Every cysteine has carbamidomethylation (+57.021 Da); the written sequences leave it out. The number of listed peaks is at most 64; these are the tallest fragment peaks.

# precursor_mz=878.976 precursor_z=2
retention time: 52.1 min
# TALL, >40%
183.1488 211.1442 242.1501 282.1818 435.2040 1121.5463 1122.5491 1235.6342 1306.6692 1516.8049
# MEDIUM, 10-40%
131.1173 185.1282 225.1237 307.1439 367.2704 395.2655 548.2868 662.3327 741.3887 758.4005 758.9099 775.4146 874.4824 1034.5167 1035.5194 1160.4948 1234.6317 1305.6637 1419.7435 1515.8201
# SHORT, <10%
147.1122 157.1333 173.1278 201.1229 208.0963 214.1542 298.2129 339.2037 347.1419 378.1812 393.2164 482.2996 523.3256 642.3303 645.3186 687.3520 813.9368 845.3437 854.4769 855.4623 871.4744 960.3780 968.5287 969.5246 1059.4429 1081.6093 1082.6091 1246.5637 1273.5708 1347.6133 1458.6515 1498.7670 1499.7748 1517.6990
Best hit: LQPIALSCVLNIGACK
Match confidence: near certain
Modified residues: only the fixed ones
Elemental formula: C76H133N21O22S2
Calculated monoisotopic mass: 1755.9375 Da
Share of listed intensity explained: 44%
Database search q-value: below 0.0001
Protein match: Peptidyl-prolyl cis-trans isomerase D (Ppid, Q9CR16)
Position in protein: 268-283
Organism: Mus musculus
Residues whose order the peaks leave open: L1-Q2
Annotation:
282.1818 → int(PIA)
242.1501 → b2
1121.5463 → y10
435.2040 → y4
1305.6637 → y12
662.3327 → y6
1035.5194 → y9 isotope
1234.6317 → y11
775.4146 → y7
1034.5167 → y9
307.1439 → y2
225.1237 → b2-NH3
548.2868 → y5
395.2655 → int(PIAL)
758.4005 → y14++
874.4824 → y8
298.2129 → int(IAL)
339.2037 → b3
378.1812 → y3
482.2996 → int(PIALS)
642.3303 → int(PIALSC)
523.3256 → b5
1499.7748 → y14-NH3 isotope
214.1542 → a2
147.1122 → y1
1498.7670 → y14-NH3
347.1419 → int(SCV)

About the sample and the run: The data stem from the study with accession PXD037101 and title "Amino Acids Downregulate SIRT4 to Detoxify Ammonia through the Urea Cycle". Material from Mus musculus was analysed. Recorded for this sample: material: liver; extract: carbamyl-lysine peptide immunoenrichment. Protease used: trypsin. For these measurements the instrument was Orbitrap Fusion Lumos and fragmentation was done by HCD.